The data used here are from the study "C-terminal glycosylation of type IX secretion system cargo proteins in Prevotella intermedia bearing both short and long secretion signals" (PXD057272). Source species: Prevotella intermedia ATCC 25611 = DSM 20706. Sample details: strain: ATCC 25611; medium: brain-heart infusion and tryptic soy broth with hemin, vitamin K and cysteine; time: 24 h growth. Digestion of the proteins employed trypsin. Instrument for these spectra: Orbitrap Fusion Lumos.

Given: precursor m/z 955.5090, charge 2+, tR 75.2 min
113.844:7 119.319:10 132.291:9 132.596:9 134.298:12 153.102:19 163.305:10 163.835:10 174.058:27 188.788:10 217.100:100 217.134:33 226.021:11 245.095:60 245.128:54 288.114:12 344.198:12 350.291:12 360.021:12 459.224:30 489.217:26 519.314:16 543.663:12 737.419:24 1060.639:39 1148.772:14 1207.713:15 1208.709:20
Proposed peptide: [Delta:H(2)C(2)]-M[Oxidation]APFVDFPIIFASALTK [40%]
Precursor neutral mass: 1909.003 Da
Marked peaks: 174.06 b1 | 217.10 a2 | 217.13 int. PF-CO | 245.10 b2 | 245.13 int. PF | 344.20 int. PFV | 459.22 int. PFVD | 489.22 b4 | 519.31 y5 | 737.42 y7 | 1060.64 y10 | 1207.71 y11 | 1208.71 y11 iso1